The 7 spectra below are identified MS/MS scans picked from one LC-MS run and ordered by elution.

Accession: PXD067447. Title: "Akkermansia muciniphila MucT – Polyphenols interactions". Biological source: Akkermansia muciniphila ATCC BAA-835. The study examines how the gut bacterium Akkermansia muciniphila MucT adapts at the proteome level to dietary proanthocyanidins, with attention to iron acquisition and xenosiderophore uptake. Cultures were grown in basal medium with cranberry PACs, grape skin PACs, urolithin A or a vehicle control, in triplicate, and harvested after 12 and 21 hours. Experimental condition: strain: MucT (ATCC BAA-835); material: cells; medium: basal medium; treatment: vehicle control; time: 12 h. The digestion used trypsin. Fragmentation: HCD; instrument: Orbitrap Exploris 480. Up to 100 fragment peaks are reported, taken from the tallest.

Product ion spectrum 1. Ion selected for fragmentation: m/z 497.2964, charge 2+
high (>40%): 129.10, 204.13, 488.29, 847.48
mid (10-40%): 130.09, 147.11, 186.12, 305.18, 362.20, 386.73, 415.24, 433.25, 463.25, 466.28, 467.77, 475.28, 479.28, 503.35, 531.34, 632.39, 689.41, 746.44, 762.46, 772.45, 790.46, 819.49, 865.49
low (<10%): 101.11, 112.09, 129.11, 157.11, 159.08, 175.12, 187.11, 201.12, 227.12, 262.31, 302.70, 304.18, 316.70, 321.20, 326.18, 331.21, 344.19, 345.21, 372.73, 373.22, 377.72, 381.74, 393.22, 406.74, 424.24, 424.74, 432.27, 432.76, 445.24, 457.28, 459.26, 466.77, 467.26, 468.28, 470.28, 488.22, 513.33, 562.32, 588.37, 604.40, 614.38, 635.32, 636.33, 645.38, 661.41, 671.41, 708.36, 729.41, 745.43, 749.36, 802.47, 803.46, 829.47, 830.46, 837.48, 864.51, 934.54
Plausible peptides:
* RFKVTGTGK	99%
What each peak is:
m/z 488.29: prec-H2O++
m/z 204.13: y2+
m/z 129.10: y1-H2O+
m/z 847.48: b8+
m/z 147.11: y1+
m/z 790.46: b7+
m/z 772.45: b7-H2O+
m/z 762.46: a7+
m/z 689.41: b6+
m/z 463.25: y5+
m/z 531.34: b4+
m/z 186.12: y2-H2O+
m/z 305.18: y3+
m/z 130.09: y1-NH3+
m/z 362.20: y4+
m/z 386.73: b7-H2O++
m/z 503.35: a4+
m/z 415.24: b3-NH3+
m/z 632.39: b5+
m/z 432.27: b3+
m/z 562.32: y6+
m/z 424.24: b8++
m/z 837.48: y8+
m/z 614.38: b5-H2O+
m/z 830.46: b8-NH3+
m/z 661.41: a6+
m/z 604.40: a5+
m/z 829.47: b8-H2O+
m/z 187.11: y2-NH3+
m/z 513.33: b4-H2O+
m/z 159.08: internal TG
m/z 129.11: a1+
m/z 344.19: y4-H2O+
m/z 101.11: immonium K
m/z 445.24: y5-H2O+
m/z 304.18: b2+
m/z 345.21: b6++
m/z 112.09: immonium R-NH3
m/z 316.70: b5++
m/z 201.12: internal VT
m/z 671.41: b6-H2O+

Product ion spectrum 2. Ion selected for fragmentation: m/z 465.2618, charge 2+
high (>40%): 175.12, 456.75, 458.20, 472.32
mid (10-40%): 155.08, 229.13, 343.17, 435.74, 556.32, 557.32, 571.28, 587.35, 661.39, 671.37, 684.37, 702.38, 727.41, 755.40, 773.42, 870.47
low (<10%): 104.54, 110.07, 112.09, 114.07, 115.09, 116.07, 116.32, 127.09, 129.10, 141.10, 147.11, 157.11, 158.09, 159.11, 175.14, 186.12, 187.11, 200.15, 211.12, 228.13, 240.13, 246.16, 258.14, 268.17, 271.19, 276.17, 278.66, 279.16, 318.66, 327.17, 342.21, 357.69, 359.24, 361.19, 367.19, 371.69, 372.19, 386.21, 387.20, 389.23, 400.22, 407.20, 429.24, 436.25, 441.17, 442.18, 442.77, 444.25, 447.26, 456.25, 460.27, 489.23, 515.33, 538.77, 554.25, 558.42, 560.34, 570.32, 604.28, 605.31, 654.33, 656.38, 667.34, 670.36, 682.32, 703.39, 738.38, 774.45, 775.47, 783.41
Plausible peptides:
* RADDLIAR	99%
What each peak is:
m/z 456.75: prec-NH3++
m/z 472.32: y4+
m/z 458.20: b4+
m/z 175.12: y1+
m/z 684.37: b6+
m/z 571.28: b5+
m/z 773.42: y7+
m/z 587.35: y5+
m/z 755.40: b7+
m/z 343.17: b3+
m/z 229.13: y2-NH3+
m/z 727.41: a7+
m/z 702.38: y6+
m/z 158.09: y1-NH3+
m/z 441.17: b4-NH3+
m/z 112.09: immonium R-NH3
m/z 554.25: b5-NH3+
m/z 157.11: y1-H2O+
m/z 456.25: prec-H2O++
m/z 246.16: y2+
m/z 667.34: b6-NH3+
m/z 359.24: y3+
m/z 738.38: b7-NH3+
m/z 342.21: y3-NH3+
m/z 570.32: y5-NH3+
m/z 211.12: b2-NH3+
m/z 200.15: a2+
Probable co-eluting peptide: GPITLDGKK, 2+, precursor 464.78. Ions: y1+ 147.11, b2+ 155.08, b3+ 268.17, y4+ 447.26, y5+ 560.34, y6+ 661.39

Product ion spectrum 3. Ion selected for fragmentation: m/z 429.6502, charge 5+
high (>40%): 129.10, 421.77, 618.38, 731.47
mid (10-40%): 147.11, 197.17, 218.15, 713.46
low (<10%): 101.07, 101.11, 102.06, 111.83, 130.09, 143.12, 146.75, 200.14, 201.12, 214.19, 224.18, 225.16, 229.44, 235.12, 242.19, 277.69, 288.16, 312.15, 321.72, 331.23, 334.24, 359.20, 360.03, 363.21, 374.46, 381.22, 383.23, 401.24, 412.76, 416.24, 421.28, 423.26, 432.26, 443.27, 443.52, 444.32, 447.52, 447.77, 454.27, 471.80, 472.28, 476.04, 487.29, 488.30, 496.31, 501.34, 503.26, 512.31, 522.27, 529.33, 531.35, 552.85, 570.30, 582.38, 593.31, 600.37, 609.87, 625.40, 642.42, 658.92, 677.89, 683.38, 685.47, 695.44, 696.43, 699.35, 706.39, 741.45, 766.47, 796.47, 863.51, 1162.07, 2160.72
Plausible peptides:
* EDIERGQVIIKPGTVKPHK	90%
What each peak is:
m/z 129.10: y1-H2O+
m/z 147.11: y1+
m/z 130.09: y1-NH3+
m/z 432.26: y8++
m/z 496.31: y9++
m/z 863.51: y8+
m/z 101.11: immonium K
m/z 423.26: y8-H2O++
m/z 381.22: y3+
m/z 552.85: y10++
m/z 658.92: y12++
m/z 101.07: immonium Q
m/z 363.21: y3-H2O+
m/z 766.47: y7+
m/z 102.06: a1+
Probable co-eluting peptide: KISSILAK, 2+, precursor 430.28. Ions: y2+ 218.15, b2+ 242.19, y3+ 331.23, y4+ 444.32, b5+ 529.33, y5+ 531.35, y6+ 618.38, b6+ 642.42, b7+ 713.46, y7+ 731.47

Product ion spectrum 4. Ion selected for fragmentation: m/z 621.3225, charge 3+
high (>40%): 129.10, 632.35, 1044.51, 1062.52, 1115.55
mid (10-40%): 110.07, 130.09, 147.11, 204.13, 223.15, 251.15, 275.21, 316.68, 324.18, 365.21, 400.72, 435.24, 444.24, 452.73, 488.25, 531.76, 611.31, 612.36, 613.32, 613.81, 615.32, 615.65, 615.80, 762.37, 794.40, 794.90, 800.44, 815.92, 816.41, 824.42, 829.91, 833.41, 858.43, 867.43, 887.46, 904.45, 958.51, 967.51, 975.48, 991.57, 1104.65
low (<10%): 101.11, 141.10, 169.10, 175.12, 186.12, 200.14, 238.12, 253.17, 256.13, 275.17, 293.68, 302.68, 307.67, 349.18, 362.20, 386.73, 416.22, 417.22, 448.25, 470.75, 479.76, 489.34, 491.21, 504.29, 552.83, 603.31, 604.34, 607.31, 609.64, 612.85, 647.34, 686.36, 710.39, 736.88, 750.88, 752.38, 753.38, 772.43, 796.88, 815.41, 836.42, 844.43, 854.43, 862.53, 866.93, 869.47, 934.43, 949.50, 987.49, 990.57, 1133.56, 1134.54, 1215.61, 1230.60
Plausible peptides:
* LRFSQPASAAADRESAGK	99%
What each peak is:
m/z 632.35: b5+
m/z 129.10: y1-H2O+
m/z 1062.52: y11+
m/z 1044.51: y11-H2O+
m/z 1115.55: y12-H2O+
m/z 904.45: y9+
m/z 858.43: b17++
m/z 833.41: y8+
m/z 147.11: y1+
m/z 975.48: y10+
m/z 615.65: prec-NH3+++
m/z 829.91: b16++
m/z 365.21: b6++
m/z 615.32: prec-H2O+++
m/z 204.13: y2+
m/z 615.80: y13++
m/z 444.24: b8++
m/z 531.76: y11++
m/z 435.24: b8-H2O++
m/z 316.68: b5++
m/z 800.44: b7+
m/z 130.09: y1-NH3+
m/z 452.73: y9++
m/z 762.37: y7+
m/z 324.18: y6++
m/z 794.90: b15++ 13C
m/z 400.72: b7++
m/z 958.51: b9+
m/z 794.40: b15++
m/z 488.25: y10++
m/z 470.75: b9-H2O++
m/z 869.47: b8-H2O+
m/z 750.88: b14++
m/z 253.17: b2-NH3+
m/z 1133.56: y12+
m/z 362.20: y4+
m/z 141.10: internal PA-CO
m/z 186.12: y2-H2O+
m/z 479.76: b9++
m/z 307.67: b5-H2O++
m/z 238.12: internal PAS-H2O
m/z 1230.60: y13+
m/z 1215.61: b12+
m/z 647.34: y6+
m/z 815.41: y8-H2O+
m/z 101.11: immonium K
m/z 796.88: y16++
m/z 169.10: internal PA
m/z 504.29: b4+
m/z 275.17: y3+
m/z 256.13: internal PAS
m/z 686.36: b13++

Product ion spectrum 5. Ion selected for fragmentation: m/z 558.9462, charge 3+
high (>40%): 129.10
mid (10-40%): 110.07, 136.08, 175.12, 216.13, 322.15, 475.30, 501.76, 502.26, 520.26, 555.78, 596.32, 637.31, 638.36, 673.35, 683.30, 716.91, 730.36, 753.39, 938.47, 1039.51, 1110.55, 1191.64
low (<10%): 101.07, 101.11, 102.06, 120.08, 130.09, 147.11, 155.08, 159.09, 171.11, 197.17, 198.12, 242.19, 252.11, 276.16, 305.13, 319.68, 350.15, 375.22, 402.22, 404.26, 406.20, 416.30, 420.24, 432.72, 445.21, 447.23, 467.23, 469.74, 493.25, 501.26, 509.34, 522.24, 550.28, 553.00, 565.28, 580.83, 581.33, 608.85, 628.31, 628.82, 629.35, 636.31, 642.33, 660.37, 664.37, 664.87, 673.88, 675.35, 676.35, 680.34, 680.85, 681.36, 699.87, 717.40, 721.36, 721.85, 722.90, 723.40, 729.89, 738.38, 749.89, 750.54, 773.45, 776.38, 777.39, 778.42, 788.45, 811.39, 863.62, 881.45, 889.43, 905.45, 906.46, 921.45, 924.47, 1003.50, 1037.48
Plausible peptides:
* KSWGNIMHRFDQR	85%
What each peak is:
m/z 730.36: y11++
m/z 110.07: immonium H
m/z 637.31: y10++
m/z 216.13: b2+
m/z 1110.55: b9+
m/z 175.12: y1+
m/z 555.78: b9++
m/z 402.22: b3+
m/z 159.09: immonium W
m/z 721.85: y11-NH3++
m/z 628.82: y10-H2O++ 13C
m/z 721.36: y5+
m/z 628.31: y10-H2O++
m/z 198.12: b2-H2O+
m/z 565.28: y4+
m/z 101.07: immonium Q
m/z 101.11: a1+
m/z 120.08: immonium F

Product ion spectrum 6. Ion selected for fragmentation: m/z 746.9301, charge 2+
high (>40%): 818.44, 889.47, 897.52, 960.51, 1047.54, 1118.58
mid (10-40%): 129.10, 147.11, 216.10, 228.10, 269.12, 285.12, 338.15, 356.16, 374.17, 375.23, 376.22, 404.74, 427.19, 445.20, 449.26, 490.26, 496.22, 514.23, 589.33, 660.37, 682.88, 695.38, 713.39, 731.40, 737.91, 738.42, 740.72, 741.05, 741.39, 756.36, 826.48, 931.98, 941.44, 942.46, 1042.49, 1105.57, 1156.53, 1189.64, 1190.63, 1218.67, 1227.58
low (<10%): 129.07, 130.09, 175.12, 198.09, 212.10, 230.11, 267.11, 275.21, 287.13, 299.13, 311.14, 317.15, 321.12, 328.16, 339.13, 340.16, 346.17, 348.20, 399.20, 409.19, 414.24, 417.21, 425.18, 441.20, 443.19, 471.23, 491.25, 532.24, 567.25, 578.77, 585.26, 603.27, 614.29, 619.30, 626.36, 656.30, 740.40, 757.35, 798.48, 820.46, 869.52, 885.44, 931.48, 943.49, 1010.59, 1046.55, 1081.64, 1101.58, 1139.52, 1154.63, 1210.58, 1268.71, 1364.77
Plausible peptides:
* KPLQEQFSFIKK	90%
What each peak is:
m/z 897.52: y7+
m/z 129.10: y1-H2O+
m/z 1218.67: b10+
m/z 449.26: y7++
m/z 147.11: y1+
m/z 682.88: y11++
m/z 738.42: prec-NH3++
m/z 737.91: prec-H2O++
m/z 1105.57: b9+
m/z 275.21: y2+
m/z 1364.77: y11+
m/z 1154.63: y9+
m/z 130.09: y1-NH3+
Probable co-eluting peptide: GASSAASAASAAVDTVR, 2+, precursor 746.37. Ions: b2+ 129.07, y1+ 175.12, b3+ 216.10, b5+ 374.17, y3+ 375.23, b6+ 445.20, b7+ 532.24, y6+ 660.37, y7+ 731.40, y8+ 818.44, y9+ 889.47, y10+ 960.51, y11+ 1047.54, y12+ 1118.58

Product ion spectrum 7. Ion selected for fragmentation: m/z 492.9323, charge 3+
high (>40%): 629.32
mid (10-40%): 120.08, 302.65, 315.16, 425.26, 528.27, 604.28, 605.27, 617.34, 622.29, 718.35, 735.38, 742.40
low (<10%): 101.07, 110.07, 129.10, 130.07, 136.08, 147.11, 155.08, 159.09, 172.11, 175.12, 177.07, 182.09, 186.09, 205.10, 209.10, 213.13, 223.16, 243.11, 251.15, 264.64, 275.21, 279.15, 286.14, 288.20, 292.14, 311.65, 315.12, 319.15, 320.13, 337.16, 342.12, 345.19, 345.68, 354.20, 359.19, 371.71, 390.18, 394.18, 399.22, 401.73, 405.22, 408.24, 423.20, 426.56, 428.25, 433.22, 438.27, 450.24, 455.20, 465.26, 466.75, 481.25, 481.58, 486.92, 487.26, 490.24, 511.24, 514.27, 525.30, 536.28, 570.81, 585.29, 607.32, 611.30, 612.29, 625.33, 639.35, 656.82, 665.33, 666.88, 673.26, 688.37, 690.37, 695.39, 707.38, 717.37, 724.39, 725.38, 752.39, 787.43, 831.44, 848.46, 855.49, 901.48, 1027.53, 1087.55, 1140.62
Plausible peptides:
* QAHIGDIITCHIR	99%
What each peak is:
m/z 629.32: y5+
m/z 528.27: y4+
m/z 605.27: b6-NH3+
m/z 735.38: b7+
m/z 622.29: b6+
m/z 742.40: y6+
m/z 604.28: b6-H2O+
m/z 718.35: b7-NH3+
m/z 315.16: y5++
m/z 302.65: b6-H2O++
m/z 425.26: y3+
m/z 717.37: b7-H2O+
m/z 110.07: immonium H
m/z 175.12: y1+
m/z 487.26: prec-NH3+++
m/z 320.13: b3-NH3+
m/z 337.16: b3+
m/z 371.71: y6++
m/z 486.92: prec-H2O+++
m/z 426.56: y11+++
m/z 1027.53: y9+
m/z 423.20: internal HIGD
m/z 707.38: a7+
m/z 251.15: internal HI
m/z 612.29: y5-NH3+
m/z 639.35: y11++
m/z 223.16: internal HI-CO
m/z 264.64: y4++
m/z 288.20: y2+
m/z 213.13: y3++
m/z 359.19: b7-H2O++
m/z 450.24: b4+
m/z 319.15: b3-H2O+
m/z 433.22: b4-NH3+
m/z 342.12: internal TCH
m/z 514.27: y9++
m/z 172.11: a2+
m/z 848.46: b8+
m/z 101.07: a1+
m/z 286.14: internal IGD
m/z 311.65: b6++
m/z 831.44: b8-NH3+
m/z 428.25: y7++
m/z 490.24: b5-NH3+
m/z 511.24: y4-NH3+
m/z 455.20: internal ITCH
m/z 209.10: internal AH
m/z 611.30: y5-H2O+
m/z 182.09: b2-H2O+
m/z 855.49: y7+
m/z 570.81: y10++
m/z 1140.62: y10+
m/z 408.24: y3-NH3+
m/z 724.39: y6-H2O+
m/z 466.75: b9-NH3++
m/z 725.38: y6-NH3+
m/z 399.22: internal IGDI
Probable co-eluting peptide: FGGQWNVYSYKK, 3+, precursor 492.91. Ions: y1+ 147.11, b2+ 205.10, y2+ 275.21, b4+ 390.18, y3+ 438.27, y4+ 525.30, y5+ 688.37, y6+ 787.43, y7+ 901.48, y8+ 1087.55